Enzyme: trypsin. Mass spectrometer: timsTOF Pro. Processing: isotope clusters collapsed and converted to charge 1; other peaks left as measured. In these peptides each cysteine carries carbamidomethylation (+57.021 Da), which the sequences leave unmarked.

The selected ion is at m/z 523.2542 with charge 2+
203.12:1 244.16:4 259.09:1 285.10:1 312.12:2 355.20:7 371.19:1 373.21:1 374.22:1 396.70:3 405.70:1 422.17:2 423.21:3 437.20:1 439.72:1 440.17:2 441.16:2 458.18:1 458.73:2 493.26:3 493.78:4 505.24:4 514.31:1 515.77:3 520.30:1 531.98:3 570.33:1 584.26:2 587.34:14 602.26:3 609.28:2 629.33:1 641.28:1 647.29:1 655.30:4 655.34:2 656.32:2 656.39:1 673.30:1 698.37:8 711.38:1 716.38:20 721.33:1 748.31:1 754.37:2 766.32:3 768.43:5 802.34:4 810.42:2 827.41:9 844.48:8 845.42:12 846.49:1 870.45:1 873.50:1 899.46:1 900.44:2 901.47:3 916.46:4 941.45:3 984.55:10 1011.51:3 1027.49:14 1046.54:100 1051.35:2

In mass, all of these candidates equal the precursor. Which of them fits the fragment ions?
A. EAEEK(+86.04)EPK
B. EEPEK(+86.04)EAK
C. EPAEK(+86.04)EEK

Option A: EAEEK(+86.04)EPK.

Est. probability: 90%
Ions assigned: y(5) = 716.38; y(4) = 587.34; y(6) = 845.42; y(6)-18 = 827.41; y(5)-18 = 698.37; y(3)-18 = 355.20; b(6) = 802.34; y(7) = 916.46; y(2) = 244.16; b(5)-18 = 655.30; y(6)^2 = 423.21; internal EEK(+86.04)E = 602.26; b(4)-18 = 441.16; b(3)-18 = 312.12; y(7)^2 = 458.73; b(5) = 673.30; y(3) = 373.21